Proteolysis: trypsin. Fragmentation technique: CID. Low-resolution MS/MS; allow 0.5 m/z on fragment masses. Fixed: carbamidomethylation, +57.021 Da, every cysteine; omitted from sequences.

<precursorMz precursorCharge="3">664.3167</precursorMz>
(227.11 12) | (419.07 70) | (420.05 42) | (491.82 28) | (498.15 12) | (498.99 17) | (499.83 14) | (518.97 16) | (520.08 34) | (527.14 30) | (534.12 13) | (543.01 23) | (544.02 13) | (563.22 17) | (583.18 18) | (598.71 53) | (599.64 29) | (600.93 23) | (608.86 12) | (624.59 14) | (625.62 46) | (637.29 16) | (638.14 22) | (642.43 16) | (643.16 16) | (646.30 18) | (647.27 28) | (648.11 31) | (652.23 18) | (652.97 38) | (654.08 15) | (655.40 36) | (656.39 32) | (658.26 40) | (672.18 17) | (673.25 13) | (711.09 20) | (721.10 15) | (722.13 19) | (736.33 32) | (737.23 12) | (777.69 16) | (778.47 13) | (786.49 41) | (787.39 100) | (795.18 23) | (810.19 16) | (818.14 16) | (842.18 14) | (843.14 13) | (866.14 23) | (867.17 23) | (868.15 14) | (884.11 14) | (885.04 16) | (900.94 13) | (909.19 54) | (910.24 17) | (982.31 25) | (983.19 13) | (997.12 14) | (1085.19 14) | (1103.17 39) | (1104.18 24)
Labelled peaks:
y3 419.07
y4 520.08
y5 648.11
y6 795.18
b4 543.01
b7 884.11
b8²⁺ 498.99
b9²⁺ 563.22
b10²⁺ 598.71
b11²⁺ 672.18
b12²⁺ 736.33
b13²⁺ 786.49
b15²⁺ 909.19
b13-H2O²⁺ 777.69
y7 or b7-H2O 866.14
p-H2O³⁺ 658.26
ID: HEYLPEDLQAM[+15.9949]QTPFR
Estimated confidence: very high, 98%
Modifications: oxidation on M11; Molecular formula: C88H131N23O28S; Calculated mass: 1989.9255 Da; Intensity explained: 33%; Bonds covered: 9 of 15; Observed mass: 1989.928 Da; Stretches of unproven order: H1-L4, P5-D7, P14-F15